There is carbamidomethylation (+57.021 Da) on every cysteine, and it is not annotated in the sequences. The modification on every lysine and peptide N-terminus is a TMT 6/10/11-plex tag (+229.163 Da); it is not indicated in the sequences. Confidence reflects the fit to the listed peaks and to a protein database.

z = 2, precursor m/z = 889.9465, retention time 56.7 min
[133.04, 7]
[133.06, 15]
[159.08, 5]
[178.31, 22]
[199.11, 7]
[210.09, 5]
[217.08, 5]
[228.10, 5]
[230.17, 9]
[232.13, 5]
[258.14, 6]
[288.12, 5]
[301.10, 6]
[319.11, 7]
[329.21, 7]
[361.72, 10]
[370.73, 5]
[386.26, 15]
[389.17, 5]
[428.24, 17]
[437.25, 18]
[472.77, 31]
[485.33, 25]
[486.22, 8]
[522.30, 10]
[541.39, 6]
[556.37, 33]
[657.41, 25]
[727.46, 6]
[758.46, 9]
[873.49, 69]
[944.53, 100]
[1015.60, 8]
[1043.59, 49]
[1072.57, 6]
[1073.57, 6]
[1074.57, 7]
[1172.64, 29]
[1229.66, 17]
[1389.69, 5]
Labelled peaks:
Imm-C(cam) 133.04
y1 133.06
int. TG 159.08
int. TD 217.08
cleaved tag 230.17
y2 232.13
int. TGV 258.14
int. TDA 288.12
int. GCT-H2O 301.10
int. GCT 319.11
b2 386.26
int. ATTD 389.17
b3 485.33
b4 556.37
b5 657.41
b6 758.46
b7 873.49
b8 944.53
a9 1015.60
b9 1043.59
b10 1172.64
b11 1229.66
b12 1389.69
Call: GVVATTDAVEGCTGVN (confident, 99%)
Modifications: only the fixed ones; Formula: C70[13C]4H124N19[15N]O28S; Monoisotopic mass: 1777.8719 Da; Error: +3.7 ppm; Intensity explained: 72%; Order not fixed by the main ion series: G1-V2, T13-G14

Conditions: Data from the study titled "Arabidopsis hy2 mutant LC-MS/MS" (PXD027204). Organism: Arabidopsis thaliana. Recorded for this sample: strain: Col-4; material: seedlings; genotype: wild type; medium: half-strength Murashige and Skoog, 1% sucrose, agar; fraction: 5. Protease used: trypsin. Fragmentation by HCD; spectra measured on Orbitrap Fusion Lumos.